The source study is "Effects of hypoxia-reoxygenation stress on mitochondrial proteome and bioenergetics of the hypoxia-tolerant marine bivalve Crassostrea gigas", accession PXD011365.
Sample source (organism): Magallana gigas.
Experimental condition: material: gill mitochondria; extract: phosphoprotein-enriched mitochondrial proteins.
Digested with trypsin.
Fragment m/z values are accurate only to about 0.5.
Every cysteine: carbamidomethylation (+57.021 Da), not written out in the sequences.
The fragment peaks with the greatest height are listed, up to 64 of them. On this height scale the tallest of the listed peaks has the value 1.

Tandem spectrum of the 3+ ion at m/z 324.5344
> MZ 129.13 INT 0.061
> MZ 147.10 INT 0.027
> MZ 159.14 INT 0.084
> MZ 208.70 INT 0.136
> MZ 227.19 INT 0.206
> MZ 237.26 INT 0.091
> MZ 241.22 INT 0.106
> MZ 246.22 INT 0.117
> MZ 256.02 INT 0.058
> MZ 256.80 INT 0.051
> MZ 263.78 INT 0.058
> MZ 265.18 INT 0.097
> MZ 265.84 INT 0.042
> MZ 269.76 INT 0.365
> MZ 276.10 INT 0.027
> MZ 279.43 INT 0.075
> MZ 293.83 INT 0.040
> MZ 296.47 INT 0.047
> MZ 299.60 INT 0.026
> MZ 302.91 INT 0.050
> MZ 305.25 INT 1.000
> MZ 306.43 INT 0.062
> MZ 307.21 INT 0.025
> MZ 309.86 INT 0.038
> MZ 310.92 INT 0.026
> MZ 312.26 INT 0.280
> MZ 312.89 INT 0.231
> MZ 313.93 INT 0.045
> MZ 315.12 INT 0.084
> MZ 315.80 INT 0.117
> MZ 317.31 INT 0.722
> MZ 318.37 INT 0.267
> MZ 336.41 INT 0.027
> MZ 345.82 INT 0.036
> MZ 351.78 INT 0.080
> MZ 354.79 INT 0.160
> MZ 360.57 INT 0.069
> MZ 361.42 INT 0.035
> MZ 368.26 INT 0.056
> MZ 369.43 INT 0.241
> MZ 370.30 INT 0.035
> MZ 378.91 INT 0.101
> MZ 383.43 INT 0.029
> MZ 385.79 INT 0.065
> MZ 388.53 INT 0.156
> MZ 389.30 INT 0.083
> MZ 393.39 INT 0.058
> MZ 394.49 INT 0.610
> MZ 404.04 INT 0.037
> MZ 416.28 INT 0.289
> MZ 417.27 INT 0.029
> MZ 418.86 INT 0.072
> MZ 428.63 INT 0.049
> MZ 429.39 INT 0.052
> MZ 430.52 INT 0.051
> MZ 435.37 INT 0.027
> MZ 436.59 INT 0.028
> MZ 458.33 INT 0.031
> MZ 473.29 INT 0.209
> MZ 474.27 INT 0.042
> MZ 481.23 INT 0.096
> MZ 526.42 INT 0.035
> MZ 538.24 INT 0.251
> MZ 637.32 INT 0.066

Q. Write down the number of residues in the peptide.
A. 9 residues.

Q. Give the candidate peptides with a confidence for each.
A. EKQLGVAVK (firm)

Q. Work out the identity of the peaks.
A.
m/z 147.10: y1
m/z 159.14: y3++
m/z 208.70: y4++
m/z 237.26: y5++
m/z 241.22: b2-NH3 or b4-H2O++
m/z 246.22: y2
m/z 269.76: b5-H2O++
m/z 317.31: y3
m/z 354.79: b7-H2O++
m/z 416.28: y4
m/z 417.27: y4 isotope
m/z 473.29: y5
m/z 474.27: y5 isotope

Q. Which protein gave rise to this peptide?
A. DnaJ-like protein subfamily C member 30 (CGI_10000691, K1QH24), residues 138 to 146; number of other genes with the same peptide: 4.

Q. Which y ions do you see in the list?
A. y1, y2, y3, y4 and y5.